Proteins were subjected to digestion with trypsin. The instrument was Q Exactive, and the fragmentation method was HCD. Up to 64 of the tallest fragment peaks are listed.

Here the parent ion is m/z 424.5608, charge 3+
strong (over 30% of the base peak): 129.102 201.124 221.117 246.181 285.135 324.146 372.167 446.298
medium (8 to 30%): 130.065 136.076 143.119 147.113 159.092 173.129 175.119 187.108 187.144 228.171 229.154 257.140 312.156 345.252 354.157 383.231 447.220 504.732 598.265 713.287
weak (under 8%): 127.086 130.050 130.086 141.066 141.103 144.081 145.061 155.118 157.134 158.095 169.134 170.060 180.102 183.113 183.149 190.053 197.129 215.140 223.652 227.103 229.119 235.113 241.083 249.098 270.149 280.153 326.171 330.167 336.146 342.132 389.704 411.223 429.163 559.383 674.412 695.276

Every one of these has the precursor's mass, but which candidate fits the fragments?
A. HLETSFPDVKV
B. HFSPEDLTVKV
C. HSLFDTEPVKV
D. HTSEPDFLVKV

B

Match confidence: near certain, 99%
Marked peaks:
173.129 → y3++
183.113 → int. TV-H2O
201.124 → int. TV
215.140 → y4-NH3++
223.652 → y4++
227.103 → int. PE
228.171 → y2-H2O
229.119 → int. DL
229.154 → y2-NH3
235.113 → b4++
246.181 → y2
257.140 → a2
285.135 → b2
312.156 → int. DLT-H2O
330.167 → int. DLT
342.132 → int. PED
345.252 → y3
354.157 → b3-H2O
372.167 → b3
429.163 → int. SPED
446.298 → y4
559.383 → y5
598.265 → b5
674.412 → y6
695.276 → b6-H2O
713.287 → b6